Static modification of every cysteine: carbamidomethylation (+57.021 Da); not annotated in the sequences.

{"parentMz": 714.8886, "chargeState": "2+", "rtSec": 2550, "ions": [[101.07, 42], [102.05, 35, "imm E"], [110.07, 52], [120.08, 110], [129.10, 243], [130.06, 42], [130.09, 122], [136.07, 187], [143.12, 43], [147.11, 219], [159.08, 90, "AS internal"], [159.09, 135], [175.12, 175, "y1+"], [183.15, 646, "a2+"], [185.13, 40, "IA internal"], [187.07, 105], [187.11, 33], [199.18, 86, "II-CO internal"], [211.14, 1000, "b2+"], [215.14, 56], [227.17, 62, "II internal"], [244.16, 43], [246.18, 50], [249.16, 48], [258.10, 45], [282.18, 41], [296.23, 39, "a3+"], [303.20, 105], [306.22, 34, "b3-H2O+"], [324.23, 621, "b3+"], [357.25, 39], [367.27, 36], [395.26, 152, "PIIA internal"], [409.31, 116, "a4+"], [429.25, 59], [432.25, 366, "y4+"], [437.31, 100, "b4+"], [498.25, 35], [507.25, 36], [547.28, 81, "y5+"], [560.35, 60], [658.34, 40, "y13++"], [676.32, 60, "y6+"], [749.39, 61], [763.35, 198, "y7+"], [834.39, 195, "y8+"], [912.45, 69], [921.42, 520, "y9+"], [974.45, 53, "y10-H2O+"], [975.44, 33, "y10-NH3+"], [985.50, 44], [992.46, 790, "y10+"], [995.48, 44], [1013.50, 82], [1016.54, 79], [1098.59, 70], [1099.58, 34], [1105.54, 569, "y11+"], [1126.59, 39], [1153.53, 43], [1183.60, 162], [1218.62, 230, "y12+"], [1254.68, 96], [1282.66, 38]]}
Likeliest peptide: LPIIASASEDGTVR
Certainty: 99%
Modifications: none
Formula: C61H105N17O22
Theoretical neutral mass: 1427.7620 Da
Mass error: +0.4 ppm
Bonds covered: 11 of 13
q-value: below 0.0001
Protein match: Coatomer subunit beta' (COPbeta2, B7FZS9)
Residues: 241-254
Observed mass: 1427.763 Da

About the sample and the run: Sample source (organism): Phaeodactylum tricornutum. Experimental condition: material: cells. Proteins were digested with trypsin. Instrument used: Q Exactive Plus.